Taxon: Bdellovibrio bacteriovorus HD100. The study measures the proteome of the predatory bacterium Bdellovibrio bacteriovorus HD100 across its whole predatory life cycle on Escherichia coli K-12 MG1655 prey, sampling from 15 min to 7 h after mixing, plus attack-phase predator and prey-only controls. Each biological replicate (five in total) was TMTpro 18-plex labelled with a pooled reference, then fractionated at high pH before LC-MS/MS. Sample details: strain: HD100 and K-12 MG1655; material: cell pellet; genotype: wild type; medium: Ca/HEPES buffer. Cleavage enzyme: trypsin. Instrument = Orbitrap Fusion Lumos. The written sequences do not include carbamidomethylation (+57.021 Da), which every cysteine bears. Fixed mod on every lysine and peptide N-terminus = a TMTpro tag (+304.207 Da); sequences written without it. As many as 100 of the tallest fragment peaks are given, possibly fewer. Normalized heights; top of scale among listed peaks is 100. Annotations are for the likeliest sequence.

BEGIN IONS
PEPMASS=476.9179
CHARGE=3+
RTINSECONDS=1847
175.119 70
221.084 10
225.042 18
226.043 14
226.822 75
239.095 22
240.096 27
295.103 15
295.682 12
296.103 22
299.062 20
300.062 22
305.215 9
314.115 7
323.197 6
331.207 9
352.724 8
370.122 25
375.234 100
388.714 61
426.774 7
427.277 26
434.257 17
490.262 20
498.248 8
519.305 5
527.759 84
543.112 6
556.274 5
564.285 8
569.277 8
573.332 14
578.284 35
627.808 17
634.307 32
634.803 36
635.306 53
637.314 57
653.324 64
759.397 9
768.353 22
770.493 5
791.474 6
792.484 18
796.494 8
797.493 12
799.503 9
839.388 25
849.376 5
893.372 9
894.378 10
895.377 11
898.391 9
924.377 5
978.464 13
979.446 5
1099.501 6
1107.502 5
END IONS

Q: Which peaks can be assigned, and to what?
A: {"175.119": "y1", "375.234": "y3", "490.262": "y4", "653.324": "y5", "768.353": "y6", "839.388": "y7", "498.248": "y8(2+)", "434.257": "b1", "295.682": "b2(2+)", "388.714": "b4(2+)", "527.759": "b6(2+)", "578.284": "b7(2+)", "978.464": "y8-NH3", "573.332": "b2-NH3", "759.397": "b4-NH3", "569.277": "b7-H2O(2+)", "305.215": "tag ion"}

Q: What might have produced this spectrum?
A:
1) ERADYDTVR [very strong]

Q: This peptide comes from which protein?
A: Signal recognition particle receptor FtsY (ftsY, Q6MNR5), residues 159 to 167.

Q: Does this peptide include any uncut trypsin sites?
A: The enzyme failed to cut after R2, giving a count of 1.